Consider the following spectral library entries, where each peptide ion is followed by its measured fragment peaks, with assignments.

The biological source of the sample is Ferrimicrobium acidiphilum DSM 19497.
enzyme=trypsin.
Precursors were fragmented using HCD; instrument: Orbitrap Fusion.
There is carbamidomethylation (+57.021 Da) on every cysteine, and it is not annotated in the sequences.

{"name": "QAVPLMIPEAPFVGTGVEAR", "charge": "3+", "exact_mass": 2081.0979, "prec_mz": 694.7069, "peaks": [[173.379, 84], [173.913, 55], [217.134, 126, "internal-PF-CO"], [224.148, 62], [227.103, 228, "internal-PE"], [228.510, 63], [245.130, 117, "internal-PF"], [255.804, 71], [298.141, 384, "internal-PEA"], [299.173, 140, "b3"], [342.186, 163, "internal-PLM"], [344.199, 78, "internal-PFV"], [450.005, 68], [455.269, 95, "internal-PLMI"], [507.779, 92, "y10-H2O^2+"], [516.780, 355, "y10^2+"], [531.288, 152, "y5"], [551.810, 112], [552.311, 188], [623.328, 77, "b6-NH3"], [632.338, 108, "y6"], [640.352, 306, "b6"], [641.333, 134, "internal-PEAPFV"], [654.367, 115], [665.349, 358, "y13^2+"], [685.901, 78], [689.362, 824, "y7"], [721.885, 80, "y14^2+"], [753.435, 558, "b7"], [788.430, 364, "y8"], [921.567, 68], [935.506, 140, "y9"], [1032.552, 999, "y10"], [1050.568, 153, "b10"], [1103.591, 233, "y11"], [1141.673, 105], [1233.640, 108], [1329.678, 407, "y13"], [1613.726, 69]]}
Confidence in the match: 0.99